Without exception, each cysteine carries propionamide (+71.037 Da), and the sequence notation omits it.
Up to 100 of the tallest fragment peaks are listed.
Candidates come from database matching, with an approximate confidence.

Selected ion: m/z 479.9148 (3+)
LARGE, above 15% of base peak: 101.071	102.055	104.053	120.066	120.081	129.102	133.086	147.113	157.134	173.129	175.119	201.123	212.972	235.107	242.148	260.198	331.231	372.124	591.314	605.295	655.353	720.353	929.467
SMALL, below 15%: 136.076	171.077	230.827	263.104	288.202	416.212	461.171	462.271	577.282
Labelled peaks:
- 147.113: y1 +K
- 260.198: y2 +L
- 331.231: y3 +A
- 462.271: y4 +M
- 591.314: y5 +E
- 720.353: y6 +E
- 605.295: b5
- 129.102: y1-18
- 461.171: internal EEMA
- 101.071: Q immonium
- 102.055: E immonium
- 104.053: M immonium
- 120.081: F immonium
Assignment: FLQDTIEEMALK
Est. probability: 99%
Precursor error: +0.3 ppm
Matched intensity: 51%
Protein match: Mitochondrial proton/calcium exchanger protein (LETM1, Q0VCA3)
Position in protein: 249-260
Neutral mass: 1436.723 Da

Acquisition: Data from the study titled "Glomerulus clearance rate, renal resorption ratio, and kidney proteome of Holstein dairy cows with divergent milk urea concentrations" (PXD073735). The specimen is from Bos taurus. Conditions of this sample: strain: German Holstein; material: kidney cortex and medulla; medium: total mixed ration, 15% crude protein. Digest: trypsin. These spectra were measured on Q Exactive HF.